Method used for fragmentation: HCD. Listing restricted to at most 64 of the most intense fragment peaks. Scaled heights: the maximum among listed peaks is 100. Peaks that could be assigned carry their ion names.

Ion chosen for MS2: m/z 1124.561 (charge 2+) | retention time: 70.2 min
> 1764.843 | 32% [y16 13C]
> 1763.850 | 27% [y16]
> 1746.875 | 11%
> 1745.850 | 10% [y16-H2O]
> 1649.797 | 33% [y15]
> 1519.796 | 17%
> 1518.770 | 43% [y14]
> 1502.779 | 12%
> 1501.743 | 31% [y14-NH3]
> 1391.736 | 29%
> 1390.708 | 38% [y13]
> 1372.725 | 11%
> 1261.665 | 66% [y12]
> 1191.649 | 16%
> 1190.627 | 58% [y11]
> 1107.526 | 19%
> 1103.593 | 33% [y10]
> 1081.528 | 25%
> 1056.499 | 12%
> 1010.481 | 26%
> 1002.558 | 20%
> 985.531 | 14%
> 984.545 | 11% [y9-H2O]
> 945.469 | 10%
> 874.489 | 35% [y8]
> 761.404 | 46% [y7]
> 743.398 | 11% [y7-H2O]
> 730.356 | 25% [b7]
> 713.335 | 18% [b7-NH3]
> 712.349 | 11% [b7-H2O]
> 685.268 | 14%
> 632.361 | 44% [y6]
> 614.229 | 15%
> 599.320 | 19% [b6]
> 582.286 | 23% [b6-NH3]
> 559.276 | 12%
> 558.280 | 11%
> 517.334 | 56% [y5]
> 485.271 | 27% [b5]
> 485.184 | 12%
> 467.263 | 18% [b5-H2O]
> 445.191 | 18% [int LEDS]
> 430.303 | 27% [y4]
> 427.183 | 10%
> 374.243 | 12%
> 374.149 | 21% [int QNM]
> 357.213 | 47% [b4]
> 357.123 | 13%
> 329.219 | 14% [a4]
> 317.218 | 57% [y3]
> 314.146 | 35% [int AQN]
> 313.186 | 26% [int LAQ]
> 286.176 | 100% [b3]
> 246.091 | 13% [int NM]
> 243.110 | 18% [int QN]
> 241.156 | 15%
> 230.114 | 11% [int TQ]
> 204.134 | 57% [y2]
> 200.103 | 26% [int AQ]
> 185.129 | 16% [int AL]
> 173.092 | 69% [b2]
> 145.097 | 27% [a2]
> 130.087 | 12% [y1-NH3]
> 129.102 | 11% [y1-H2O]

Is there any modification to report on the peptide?
Nope.

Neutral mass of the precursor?
Mass (neutral) 2247.107 Da, computed as (m/z − 1.00728) × 2.

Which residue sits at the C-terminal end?
It is lysine (K).

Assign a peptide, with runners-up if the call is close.
TALAQNMQEASTQLEDSLLGK (confident, 99%)

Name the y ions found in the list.
y2, y3, y4, y5, y6, y7, y8, y10, y11, y12, y13, y14, y15 and y16.

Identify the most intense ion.
Ion b3 is the peak at m/z 286.176: the first 3 residues (TAL), charge 1+.